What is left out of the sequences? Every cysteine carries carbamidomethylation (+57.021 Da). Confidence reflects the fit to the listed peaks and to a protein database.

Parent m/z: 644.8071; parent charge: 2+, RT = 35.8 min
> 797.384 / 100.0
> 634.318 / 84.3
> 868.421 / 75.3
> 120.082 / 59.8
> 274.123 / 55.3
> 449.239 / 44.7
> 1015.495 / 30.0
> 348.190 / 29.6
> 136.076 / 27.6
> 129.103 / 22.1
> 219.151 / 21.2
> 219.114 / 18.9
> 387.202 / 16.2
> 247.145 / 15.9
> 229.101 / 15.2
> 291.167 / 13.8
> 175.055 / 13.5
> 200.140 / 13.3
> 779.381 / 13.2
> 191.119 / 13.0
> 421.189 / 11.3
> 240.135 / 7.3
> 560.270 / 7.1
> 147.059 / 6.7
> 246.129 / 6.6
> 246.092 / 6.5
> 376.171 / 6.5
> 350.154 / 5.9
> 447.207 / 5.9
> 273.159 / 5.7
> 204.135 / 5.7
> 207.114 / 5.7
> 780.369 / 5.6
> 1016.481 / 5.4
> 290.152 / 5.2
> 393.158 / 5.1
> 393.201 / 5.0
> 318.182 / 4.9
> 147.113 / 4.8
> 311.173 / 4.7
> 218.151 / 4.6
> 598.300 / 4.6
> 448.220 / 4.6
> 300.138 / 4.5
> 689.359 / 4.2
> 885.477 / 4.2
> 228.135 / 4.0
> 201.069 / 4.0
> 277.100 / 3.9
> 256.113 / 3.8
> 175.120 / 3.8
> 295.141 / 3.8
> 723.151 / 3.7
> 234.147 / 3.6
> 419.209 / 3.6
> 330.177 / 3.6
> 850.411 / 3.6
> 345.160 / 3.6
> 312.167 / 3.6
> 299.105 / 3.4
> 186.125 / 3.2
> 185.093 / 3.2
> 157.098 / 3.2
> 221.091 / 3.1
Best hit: CIFAYGQTGSGK
Conf.: 0.65
Also possible: CLFAYGQTGSGK, 0.30
These differ only by I and L, which have the same mass.
Precursor neutral mass: 1287.600 Da
Fragment annotation, taking the likeliest candidate: 797.384: y8; 634.318: y7; 868.421: y9; 120.082: imm. F; 274.123: b2; 449.239: y5; 1015.495: y10; 348.190: y4; 136.076: imm. Y; 129.103: y1-H2O; 219.114: int. FA; 291.167: y3; 191.119: int. FA-CO; 421.189: b3; 560.270: y6-NH3; 246.129: a2; 273.159: y3-H2O; 204.135: y2; 393.201: a3; 147.113: y1; 256.113: b2-H2O; 330.177: y4-H2O; 850.411: y9-H2O; 186.125: y2-H2O; 221.091: int. YG

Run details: Taxonomy: Homo sapiens. Fragmentation = HCD.